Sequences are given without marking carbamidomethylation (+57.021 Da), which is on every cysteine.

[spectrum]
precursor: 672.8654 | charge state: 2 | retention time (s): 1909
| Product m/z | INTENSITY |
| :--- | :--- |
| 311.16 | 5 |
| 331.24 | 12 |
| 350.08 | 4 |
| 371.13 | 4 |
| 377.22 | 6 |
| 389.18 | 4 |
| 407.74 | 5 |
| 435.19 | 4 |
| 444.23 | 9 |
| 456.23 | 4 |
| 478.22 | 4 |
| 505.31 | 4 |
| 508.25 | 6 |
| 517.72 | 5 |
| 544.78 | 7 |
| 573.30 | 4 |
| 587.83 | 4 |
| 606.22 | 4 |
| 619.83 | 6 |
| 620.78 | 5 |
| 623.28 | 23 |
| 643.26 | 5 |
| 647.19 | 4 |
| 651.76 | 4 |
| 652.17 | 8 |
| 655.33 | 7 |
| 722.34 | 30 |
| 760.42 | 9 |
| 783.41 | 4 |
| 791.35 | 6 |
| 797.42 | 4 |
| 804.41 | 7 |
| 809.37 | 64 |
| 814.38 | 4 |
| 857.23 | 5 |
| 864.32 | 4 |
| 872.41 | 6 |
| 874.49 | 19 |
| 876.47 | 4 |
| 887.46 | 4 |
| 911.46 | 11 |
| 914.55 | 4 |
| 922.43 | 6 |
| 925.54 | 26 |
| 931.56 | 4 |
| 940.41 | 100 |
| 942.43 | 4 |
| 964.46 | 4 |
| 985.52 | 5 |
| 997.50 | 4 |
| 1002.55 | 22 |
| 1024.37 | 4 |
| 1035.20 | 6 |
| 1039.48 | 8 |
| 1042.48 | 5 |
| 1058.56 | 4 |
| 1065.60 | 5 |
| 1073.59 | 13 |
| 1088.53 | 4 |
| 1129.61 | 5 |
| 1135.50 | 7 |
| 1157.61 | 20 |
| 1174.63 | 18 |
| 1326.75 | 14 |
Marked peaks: 331.24: y3+, 874.49: y8+, 1002.55: y9+, 1073.59: y10+, 1174.63: y11+, 587.83: y11++, 814.38: b8+, 985.52: y9-NH3+, 1157.61: y11-NH3+
Peptide: AVTAQDLDSILAK (confidence 0.99)
PTMs: none; Precursor error: -10.0 ppm; Explained intensity: 19%; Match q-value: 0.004; Protein: Glutamyl-tRNA amidotransferase complex subunit Gta3 domain-containing protein (PDIGIT_LOCUS1618, A0A9W4XQ61); Neutral mass: 1343.716 Da; Order not shown by the fragments: A1-V2, D6-D8, S9-I10, L11-K13

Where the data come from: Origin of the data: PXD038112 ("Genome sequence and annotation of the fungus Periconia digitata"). The biological material was derived from Periconia digitata. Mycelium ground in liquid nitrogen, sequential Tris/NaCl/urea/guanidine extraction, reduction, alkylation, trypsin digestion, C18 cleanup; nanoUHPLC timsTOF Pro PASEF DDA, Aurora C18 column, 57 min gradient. The sample: strain: Y3 (CNCM I-4278); material: mycelium. The protein sample was treated with trypsin for digestion. Data were collected on timsTOF Pro.